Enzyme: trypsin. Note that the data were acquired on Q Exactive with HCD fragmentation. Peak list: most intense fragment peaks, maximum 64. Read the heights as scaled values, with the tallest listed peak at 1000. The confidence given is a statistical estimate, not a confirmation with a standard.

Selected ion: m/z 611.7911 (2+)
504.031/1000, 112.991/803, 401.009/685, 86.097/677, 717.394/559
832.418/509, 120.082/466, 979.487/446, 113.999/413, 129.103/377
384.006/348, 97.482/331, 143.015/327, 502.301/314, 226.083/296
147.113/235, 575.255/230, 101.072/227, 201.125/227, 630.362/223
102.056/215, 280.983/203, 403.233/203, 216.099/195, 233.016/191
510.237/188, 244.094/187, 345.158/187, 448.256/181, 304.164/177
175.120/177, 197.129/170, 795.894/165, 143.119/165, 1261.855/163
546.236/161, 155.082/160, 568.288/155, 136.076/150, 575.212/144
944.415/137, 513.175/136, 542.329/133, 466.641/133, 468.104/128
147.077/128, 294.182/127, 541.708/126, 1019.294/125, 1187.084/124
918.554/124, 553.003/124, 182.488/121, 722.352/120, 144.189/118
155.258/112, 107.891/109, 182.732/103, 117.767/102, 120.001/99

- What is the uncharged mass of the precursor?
  With 1.00728 as the proton mass, (m/z − 1.00728) × 2 = 1221.568 Da.

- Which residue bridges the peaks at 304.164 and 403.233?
  A difference of 99.069 is observed; it matches valine (V), residue mass 99.068.

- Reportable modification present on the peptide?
  No modifications to list.

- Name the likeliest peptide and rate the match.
  #1 ENFDSQVVER (firm)

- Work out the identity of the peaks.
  {"717.394": "y6", "832.418": "y7", "120.082": "imm. F", "979.487": "y8", "502.301": "y4", "226.083": "b2-H2O", "101.072": "imm. Q", "630.362": "y5", "102.056": "a1", "403.233": "y3", "216.099": "a2", "244.094": "b2", "304.164": "y2", "175.120": "y1", "575.212": "b5-H2O"}

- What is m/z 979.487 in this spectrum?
  m/z 979.487 is due to y8, that is, the last 8 residues (FDSQVVER), charge 1+.

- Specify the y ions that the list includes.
  y1, y2, y3, y4, y5, y6, y7 and y8.

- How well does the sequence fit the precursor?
  Computed m/z 611.7886, giving +4.1 ppm error.

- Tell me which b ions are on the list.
  b2.